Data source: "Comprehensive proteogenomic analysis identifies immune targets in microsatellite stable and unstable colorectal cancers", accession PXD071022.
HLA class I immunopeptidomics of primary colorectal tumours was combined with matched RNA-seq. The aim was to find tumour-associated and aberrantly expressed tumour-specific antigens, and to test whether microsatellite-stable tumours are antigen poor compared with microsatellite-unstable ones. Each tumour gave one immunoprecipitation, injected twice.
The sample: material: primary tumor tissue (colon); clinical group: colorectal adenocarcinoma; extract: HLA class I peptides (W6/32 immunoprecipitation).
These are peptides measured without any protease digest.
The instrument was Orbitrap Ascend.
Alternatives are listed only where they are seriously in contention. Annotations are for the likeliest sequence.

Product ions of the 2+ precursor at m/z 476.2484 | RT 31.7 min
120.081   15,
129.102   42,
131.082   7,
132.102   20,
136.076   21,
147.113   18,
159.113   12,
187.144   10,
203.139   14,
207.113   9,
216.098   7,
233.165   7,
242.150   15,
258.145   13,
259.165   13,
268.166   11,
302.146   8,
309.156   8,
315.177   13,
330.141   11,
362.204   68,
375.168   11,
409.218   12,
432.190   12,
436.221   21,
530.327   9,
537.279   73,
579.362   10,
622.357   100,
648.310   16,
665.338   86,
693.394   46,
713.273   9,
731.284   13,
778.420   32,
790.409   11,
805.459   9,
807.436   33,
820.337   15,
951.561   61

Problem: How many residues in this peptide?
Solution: Number of residues: 9.

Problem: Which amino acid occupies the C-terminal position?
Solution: Residue: lysine (K).

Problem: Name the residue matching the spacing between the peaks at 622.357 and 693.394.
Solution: The observed gap, 71.037, agrees with the residue mass of alanine (A), 71.037.

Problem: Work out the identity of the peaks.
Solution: 147.11: y1 +K | 362.20: y3 +SQ | 622.36: y5 +FI | 693.39: y6 +A | 807.44: y7 +N | 330.14: b4 | 129.10: y1-18 | 258.15: y2-17 | 790.41: y7-17 | 302.15: a4 | 120.08: immonium F

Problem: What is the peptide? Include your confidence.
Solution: GSNAFISQK
ID confidence: 0.99
Close rivals: -
Probable second peptide in the scan: ATIQGAYAR (2+), giving 409.22: y3 | 537.28: y5 | 665.34: y6 | 778.42: y7